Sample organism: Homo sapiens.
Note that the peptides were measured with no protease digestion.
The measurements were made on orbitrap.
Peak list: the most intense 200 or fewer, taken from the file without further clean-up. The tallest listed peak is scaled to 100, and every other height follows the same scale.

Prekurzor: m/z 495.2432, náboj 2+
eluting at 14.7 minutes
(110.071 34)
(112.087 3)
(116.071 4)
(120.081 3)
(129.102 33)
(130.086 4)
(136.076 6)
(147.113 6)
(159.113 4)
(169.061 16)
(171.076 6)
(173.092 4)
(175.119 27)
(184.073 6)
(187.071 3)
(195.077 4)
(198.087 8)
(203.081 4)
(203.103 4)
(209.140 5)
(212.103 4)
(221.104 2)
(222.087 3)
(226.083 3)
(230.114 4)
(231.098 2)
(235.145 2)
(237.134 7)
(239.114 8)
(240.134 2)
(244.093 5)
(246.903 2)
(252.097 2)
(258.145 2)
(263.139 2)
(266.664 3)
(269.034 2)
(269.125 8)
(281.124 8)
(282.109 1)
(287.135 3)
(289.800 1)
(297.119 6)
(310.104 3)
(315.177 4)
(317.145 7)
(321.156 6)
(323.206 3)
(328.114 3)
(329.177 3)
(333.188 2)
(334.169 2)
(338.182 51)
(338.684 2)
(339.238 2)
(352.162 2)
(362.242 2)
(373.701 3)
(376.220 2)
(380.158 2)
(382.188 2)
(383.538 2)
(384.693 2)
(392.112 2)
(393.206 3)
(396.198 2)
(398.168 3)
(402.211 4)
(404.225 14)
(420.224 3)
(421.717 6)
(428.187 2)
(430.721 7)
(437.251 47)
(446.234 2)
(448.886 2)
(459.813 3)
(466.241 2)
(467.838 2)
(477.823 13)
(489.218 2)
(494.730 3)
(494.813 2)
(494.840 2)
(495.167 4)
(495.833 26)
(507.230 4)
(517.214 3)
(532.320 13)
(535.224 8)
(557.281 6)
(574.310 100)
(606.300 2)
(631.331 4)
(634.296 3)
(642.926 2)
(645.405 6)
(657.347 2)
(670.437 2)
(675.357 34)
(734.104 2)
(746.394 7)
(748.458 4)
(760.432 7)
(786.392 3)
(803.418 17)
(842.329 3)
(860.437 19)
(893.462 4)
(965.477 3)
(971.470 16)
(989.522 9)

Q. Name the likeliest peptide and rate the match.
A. EGGATHVYR (prob. 0.99)

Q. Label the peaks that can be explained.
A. imm H 110.071, imm R-NH3 112.087, imm Y 136.076, b2-H2O 169.061, int(AT) 173.092, y1 175.119, b2 187.071, int(HV-CO) 209.140, int(GAT-H2O) 212.103, int(TH-H2O) 221.104, b3-H2O 226.083, int(GAT) 230.114, int(VY-CO) 235.145, int(HV) 237.134, int(TH) 239.114, b3 244.093, int(VY) 263.139, int(GGAT) 287.135, b4-H2O 297.119, y2-NH3 321.156, y5-H2O^2+ 329.177, y2 338.182, y6^2+ 373.701, y7-H2O^2+ 393.206, b5-H2O 398.168, y7^2+ 402.211, y3-NH3 420.224, y8-H2O^2+ 421.717, y8^2+ 430.721, y3 437.251, b6-H2O 535.224, y4-NH3 557.281, y4 574.310, b7-H2O 634.296, y5-H2O 657.347, y5 675.357, y6 746.394, y7-NH3 786.392, y7 803.418, y8 860.437